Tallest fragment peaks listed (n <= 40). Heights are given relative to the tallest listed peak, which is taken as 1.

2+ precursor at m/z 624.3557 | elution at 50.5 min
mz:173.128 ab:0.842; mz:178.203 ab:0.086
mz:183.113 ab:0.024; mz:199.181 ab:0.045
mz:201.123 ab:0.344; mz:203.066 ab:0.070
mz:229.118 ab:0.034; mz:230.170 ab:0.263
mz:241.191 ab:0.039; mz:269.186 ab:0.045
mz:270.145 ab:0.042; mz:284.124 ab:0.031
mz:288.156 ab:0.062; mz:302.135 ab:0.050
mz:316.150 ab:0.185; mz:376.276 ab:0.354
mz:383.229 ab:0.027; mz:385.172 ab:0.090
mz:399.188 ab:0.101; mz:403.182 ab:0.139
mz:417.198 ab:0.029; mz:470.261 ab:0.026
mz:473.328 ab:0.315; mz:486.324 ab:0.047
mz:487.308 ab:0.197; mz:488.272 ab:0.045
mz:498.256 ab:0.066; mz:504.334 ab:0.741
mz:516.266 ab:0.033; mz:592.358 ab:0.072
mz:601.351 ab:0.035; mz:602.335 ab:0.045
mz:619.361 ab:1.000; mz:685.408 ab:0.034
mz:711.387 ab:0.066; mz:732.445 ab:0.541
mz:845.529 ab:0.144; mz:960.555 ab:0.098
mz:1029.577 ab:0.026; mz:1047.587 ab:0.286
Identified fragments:
376.276 y1 +K[TMT6plex]
504.334 y2 +Q
619.361 y3 +D
732.445 y4 +I
845.529 y5 +L
960.555 y6 +D
1047.587 y7 +S
201.123 b2 +TV
288.156 b3 +S
403.182 b4 +D
516.266 b5 +L
486.324 y2-H2O
487.308 y2-NH3
601.351 y3-H2O
602.335 y3-NH3
1029.577 y7-H2O
183.113 b2-H2O
270.145 b3-H2O
385.172 b4-H2O
498.256 b5-H2O
173.128 a2
488.272 a5
203.066 internal SD
229.118 internal DL
284.124 internal VSD-H2O
302.135 internal VSD
316.150 internal SDL
470.261 internal LIDQ
230.170 cleaved tag
Likeliest peptide: TVSDLIDQK[TMT6plex]
ID confidence: 0.99
Modified residues: a TMT 6/10/11-plex tag on K9
Elemental formula: C51[13C]4H95N12[15N]O19
Calculated monoisotopic mass: 1246.6972 Da
Precursor mass error: -0.3 ppm
Backbone bonds with an ion: 7 of 8
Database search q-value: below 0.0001
From protein: Eukaryotic translation initiation factor 3 subunit L (Eif3l, Q8QZY1)
Organism: Mus musculus
Measured neutral mass: 1246.697 Da
Order not shown by the fragments: T1-V2

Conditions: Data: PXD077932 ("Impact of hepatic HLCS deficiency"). Sample origin: Mus musculus. Conditions of this sample: run type: fraction series; material: liver; genotype: Hlcs floxed; time: 24 h fasted; tmt mix: eGFP-injected control and iCre-injected Hlcs liver knockout; fraction: 24. Enzyme used for proteolysis: trypsin. Recorded with HCD fragmentation (instrument: Orbitrap Fusion Lumos).